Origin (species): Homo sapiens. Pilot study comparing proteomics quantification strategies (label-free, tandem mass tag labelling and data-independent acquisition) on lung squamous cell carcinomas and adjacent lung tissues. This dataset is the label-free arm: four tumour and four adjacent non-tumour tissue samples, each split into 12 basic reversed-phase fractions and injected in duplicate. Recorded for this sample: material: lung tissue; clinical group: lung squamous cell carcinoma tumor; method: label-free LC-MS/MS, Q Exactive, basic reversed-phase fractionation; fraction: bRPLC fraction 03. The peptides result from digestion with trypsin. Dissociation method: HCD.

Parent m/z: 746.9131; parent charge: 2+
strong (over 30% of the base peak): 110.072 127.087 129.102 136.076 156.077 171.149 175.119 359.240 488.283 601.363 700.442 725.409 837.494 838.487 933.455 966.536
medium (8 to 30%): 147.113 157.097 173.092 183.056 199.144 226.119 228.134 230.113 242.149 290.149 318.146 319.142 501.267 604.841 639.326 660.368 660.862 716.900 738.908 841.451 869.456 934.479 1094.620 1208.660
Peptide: [Carbamyl]-LQNKEHVIEALR
ID confidence: 0.99
Modifications: carbamylation on the N-terminus | Molecular formula: C64H109N21O20 | Calculated mass: 1491.8158 Da | Precursor error: -2.8 ppm | Intensity explained: 41% | Cleavages seen: 9 of 11 | Source protein: Large ribosomal subunit protein uL16 (RPL10, P27635) | Species: Homo sapiens | Observed mass: 1491.812 Da | Order taken from the database: N3-K4, A10-L11
Ion assignments: 175.119 = y1, 359.240 = y3, 488.283 = y4, 601.363 = y5, 700.442 = y6, 837.494 = y7, 966.536 = y8, 604.841 = y10++, 157.097 = b1, 129.102 = a1, 110.072 = immonium H